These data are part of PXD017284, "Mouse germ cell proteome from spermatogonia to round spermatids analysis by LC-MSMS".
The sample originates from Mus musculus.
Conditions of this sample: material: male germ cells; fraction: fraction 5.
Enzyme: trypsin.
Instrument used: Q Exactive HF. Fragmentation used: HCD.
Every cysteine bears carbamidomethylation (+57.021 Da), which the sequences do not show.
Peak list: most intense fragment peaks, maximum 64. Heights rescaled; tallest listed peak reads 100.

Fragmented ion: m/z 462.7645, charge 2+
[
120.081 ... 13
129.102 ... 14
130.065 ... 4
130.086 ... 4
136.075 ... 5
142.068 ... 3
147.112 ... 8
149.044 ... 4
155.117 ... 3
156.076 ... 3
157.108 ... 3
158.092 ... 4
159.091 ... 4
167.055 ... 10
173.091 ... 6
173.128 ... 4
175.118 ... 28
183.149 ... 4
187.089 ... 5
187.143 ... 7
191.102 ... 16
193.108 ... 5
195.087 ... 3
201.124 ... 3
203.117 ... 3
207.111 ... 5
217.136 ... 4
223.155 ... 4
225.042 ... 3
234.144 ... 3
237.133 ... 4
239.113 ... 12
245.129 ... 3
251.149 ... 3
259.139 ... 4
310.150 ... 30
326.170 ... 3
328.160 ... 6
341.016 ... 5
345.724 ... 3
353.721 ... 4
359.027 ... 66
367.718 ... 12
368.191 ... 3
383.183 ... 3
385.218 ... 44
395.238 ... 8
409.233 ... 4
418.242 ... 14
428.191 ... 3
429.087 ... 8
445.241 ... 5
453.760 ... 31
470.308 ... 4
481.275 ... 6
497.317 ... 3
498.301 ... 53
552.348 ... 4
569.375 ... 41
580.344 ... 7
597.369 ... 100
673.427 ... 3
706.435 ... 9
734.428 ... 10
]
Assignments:
191.102: y2
328.160: y3
385.218: b3
498.301: b4
597.369: b5
734.428: b6
367.718: b6++
418.242: b7++
173.091: y2-H2O
310.150: y3-H2O
368.191: b3-NH3
481.275: b4-NH3
580.344: b5-NH3
409.233: b7-H2O++
470.308: a4
569.375: a5
706.435: a6
453.760: parent-H2O++
237.133: int(VH)
239.113: int(HT)
Peptide matches:
1. RLDLVHTA: 98%
Calculated mass: 923.5189 Da; Explained intensity: 59%; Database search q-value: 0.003; Specificity: one end was not made by the enzyme; Order not fixed by the main ion series: R1-D3